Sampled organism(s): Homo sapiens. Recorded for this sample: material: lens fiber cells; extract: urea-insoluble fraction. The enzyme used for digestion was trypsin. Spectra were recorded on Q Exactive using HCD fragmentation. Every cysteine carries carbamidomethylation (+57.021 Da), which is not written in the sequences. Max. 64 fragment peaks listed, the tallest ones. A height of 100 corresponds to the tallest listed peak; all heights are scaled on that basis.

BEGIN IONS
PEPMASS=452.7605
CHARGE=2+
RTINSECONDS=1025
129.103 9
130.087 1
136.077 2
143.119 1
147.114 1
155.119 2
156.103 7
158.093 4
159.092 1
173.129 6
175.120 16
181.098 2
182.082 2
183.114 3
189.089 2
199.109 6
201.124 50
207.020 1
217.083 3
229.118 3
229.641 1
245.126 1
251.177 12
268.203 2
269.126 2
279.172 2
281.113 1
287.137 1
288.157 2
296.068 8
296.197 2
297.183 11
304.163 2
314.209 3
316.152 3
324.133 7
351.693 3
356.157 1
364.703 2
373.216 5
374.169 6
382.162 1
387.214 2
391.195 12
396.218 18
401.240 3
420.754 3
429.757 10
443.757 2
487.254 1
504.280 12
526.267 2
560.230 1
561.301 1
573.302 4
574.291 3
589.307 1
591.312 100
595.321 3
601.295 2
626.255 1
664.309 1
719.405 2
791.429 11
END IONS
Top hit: LSLSLSQ(+0.98)R 0.99
Modifications: deamidation on Q7
Calculated mass: 903.5025 Da
Precursor mass error: +4.3 ppm
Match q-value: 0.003
Species: Homo sapiens
Residues the ladder does not order: none
Labelled peaks:
158.093 y1-NH3
173.129 a2
175.120 y1
183.114 b2-H2O
189.089 int SQ(+0.98)-CO
201.124 b2
217.083 int SQ(+0.98)
287.137 y2-NH3
288.157 int SLS
296.197 b3-H2O
304.163 y2
314.209 b3
374.169 y3-NH3
387.214 y7-H2O(2+)
391.195 y3
396.218 y7(2+)
401.240 b4
443.757 prec-H2O(2+)
487.254 y4-NH3
504.280 y4
573.302 y5-H2O
574.291 y5-NH3
591.312 y5
791.429 y7